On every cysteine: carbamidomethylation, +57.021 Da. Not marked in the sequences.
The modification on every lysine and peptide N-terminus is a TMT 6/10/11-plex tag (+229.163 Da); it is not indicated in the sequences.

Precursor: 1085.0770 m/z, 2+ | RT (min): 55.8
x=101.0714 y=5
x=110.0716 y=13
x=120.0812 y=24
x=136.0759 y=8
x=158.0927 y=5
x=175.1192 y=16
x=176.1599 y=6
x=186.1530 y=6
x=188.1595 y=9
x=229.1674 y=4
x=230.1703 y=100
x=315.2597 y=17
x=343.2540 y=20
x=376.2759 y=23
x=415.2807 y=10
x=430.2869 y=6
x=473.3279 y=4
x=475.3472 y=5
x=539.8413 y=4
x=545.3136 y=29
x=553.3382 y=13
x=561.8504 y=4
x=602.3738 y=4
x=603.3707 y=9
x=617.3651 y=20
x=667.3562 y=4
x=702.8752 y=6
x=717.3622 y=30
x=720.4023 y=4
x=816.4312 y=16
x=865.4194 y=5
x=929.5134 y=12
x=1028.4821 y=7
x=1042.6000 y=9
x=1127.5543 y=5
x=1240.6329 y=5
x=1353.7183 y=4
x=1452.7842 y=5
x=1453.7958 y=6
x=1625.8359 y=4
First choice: ISDGDVILVYGCSSLVSR
Conf.: 99%
Modifications: only the fixed ones
Calculated mass: 2168.1350 Da
Explained intensity: 63%
Protein: Translation initiation factor eIF2B subunit delta (Eif2b4, Q61749)
Protein positions: 328-345
Precursor neutral mass: 2168.139 Da
Peak identities:
230.1703: intact tag
717.3622: b5
545.3136: b3
343.2540: b1
315.2597: a1
175.1192: y1
816.4312: b6
929.5134: b7
1042.6000: b8
136.0759: imm Y
1028.4821: y9
430.2869: b2
1453.7958: y13 13C
865.4194: y8
1452.7842: y13
1127.5543: y10
158.0927: y1-NH3
1240.6329: y11
1353.7183: y12

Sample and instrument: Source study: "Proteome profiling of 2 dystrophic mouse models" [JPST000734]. The sample is from Mus musculus. Sample details: strain: C57BL/6 background; material: tibialis anterior muscle; health: mixed: healthy and Duchenne muscular dystrophy models; time: 80 weeks of age; multiplexed genotypes: wild type, mdx, mdx52 (3 mice each); fraction: IEF fraction 24. Protease used: trypsin. The spectra come from Q Exactive, and fragmentation was by HCD.